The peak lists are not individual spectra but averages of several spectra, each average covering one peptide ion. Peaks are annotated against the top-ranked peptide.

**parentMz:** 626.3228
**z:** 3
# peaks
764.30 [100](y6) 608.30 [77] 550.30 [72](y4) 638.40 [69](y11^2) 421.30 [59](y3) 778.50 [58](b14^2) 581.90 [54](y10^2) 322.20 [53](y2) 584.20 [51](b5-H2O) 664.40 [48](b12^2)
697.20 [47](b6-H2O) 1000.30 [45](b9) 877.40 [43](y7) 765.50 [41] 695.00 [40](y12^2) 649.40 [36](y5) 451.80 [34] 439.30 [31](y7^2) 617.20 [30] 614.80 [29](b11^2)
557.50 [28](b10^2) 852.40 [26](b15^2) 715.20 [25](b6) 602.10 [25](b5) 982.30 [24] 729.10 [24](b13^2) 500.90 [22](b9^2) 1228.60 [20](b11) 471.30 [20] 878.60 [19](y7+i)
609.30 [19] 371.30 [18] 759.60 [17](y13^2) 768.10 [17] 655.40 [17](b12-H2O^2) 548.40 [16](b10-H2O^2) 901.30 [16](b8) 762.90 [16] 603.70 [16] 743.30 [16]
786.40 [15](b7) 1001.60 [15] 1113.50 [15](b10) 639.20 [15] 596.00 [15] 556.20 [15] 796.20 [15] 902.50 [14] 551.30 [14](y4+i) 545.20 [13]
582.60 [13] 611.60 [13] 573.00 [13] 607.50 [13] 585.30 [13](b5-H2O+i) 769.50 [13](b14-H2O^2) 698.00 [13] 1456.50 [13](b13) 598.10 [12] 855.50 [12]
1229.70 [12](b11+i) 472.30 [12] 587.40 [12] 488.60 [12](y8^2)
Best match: ETEEIIADVLDVEVFR
Posterior probability: 99%
Modified residues: none; Share of listed intensity explained: 69%; Protein: Eukaryotic translation initiation factor 6 (tif6, O94476); Protein positions: 124-139; Stretches of unproven order: E1-E3

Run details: Source species: Schizosaccharomyces pombe. Ions fragmented via CID. Fragment masses are of low resolution, good to about 0.5 m/z.